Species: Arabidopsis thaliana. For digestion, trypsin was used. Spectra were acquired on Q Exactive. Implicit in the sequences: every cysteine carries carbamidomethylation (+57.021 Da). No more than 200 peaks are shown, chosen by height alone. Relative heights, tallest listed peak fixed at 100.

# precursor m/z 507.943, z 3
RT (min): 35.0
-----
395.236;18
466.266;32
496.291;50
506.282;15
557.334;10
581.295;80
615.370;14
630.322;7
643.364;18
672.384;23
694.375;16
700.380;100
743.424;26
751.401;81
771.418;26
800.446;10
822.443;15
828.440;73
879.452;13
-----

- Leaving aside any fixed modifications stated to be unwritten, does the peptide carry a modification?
  None to report.

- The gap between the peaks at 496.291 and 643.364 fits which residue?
  The observed gap, 147.073, agrees with the residue mass of phenylalanine (F), 147.068.

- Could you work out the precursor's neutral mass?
  Multiplying (m/z − 1.00728) by 3 gives a neutral mass of 1520.807 Da.

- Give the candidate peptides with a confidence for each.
  * LRPEFGAGLDAFTK 99%

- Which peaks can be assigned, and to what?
  y3 395.24, y4 466.27, y5 581.30, y6 694.38, y7 751.40, y8 822.44, y9 879.45, b4 496.29, b5 643.36, b6 700.38, b7 771.42, b8 828.44, a6 672.38, a7 743.42, a8 800.45

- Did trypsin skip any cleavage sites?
  Zero.

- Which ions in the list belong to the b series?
  b4, b5, b6, b7 and b8.

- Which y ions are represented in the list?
  y3, y4, y5, y6, y7, y8 and y9.

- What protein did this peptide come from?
  Guanylate-binding family protein (GBPL3, F4KG14), residues 289 to 302; the same sequence is also encoded elsewhere (other genes: 3).